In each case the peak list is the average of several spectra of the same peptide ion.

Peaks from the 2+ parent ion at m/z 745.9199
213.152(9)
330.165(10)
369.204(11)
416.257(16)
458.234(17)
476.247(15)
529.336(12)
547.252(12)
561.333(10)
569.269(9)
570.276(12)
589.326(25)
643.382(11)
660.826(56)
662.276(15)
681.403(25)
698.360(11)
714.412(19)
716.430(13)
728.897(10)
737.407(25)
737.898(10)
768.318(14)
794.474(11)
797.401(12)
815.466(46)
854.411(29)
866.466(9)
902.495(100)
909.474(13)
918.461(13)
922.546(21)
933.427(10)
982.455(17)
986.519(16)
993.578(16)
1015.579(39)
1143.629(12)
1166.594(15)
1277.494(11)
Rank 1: VFTQLSTANIIQR
Est. probability: 99%
Competing matches: none close
Modified residues: none
Formula: C66H111N19O20
Theoretical neutral mass: 1489.8253 Da
Backbone bonds with an ion: 8 of 12
Peak assignments: y3 = 416.26 | b4-H2O = 458.23 | b4 = 476.25 | y4 = 529.34 | a5 = 561.33 | b5 = 589.33 | y5 = 643.38 | y6 = 714.41 | prec-NH3^2 = 737.41 | prec-NH3^2 isotope = 737.90 | y7 = 815.47 | y8 = 902.50 | y9 = 1015.58 | y10 = 1143.63

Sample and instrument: The sample comes from Zea mays. These are CID spectra.